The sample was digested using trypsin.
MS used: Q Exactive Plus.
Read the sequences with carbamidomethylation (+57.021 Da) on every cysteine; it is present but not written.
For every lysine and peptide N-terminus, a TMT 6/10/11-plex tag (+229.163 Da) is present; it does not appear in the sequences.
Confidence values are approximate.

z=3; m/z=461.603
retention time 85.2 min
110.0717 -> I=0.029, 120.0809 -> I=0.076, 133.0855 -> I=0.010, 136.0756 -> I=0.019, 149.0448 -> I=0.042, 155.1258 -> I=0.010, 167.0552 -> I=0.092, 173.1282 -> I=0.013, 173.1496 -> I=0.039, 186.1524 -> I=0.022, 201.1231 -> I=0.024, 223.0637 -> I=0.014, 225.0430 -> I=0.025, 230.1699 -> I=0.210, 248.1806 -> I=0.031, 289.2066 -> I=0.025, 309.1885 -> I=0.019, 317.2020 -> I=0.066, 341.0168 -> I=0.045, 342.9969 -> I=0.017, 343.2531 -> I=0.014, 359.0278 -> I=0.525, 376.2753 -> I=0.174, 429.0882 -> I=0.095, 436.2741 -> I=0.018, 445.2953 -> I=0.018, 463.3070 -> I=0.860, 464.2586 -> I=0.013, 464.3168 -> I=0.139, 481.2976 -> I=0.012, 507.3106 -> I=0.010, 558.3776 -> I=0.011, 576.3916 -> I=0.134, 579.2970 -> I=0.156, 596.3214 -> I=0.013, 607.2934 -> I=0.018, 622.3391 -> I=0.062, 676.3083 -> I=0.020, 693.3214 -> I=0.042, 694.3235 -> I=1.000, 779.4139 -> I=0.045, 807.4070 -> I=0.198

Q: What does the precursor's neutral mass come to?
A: Applying (m/z − 1.00728) × 3 yields 1381.787 Da.

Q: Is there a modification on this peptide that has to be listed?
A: Negative.

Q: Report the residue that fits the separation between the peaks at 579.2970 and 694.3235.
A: The distance between the peaks is 115.0265, which fits the residue mass of aspartate (D), 115.0269.

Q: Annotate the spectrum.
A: y1 at 376.2753, y2 at 463.3070, y3 at 576.3916, b1 at 317.2020, b3 at 579.2970, b4 at 694.3235, b5 at 807.4070, y2-18 at 445.2953, y3-18 at 558.3776, b4-18 at 676.3083, a1 at 289.2066, a2 at 436.2741, a5 at 779.4139, int. IS-28 at 173.1282, int. IS at 201.1231, imm. F at 120.0809, cleaved tag at 230.1699

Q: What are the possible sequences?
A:
1. SFDDLISK (0.99)

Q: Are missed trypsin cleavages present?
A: No missed cleavages.

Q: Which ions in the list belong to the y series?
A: y1, y2 and y3.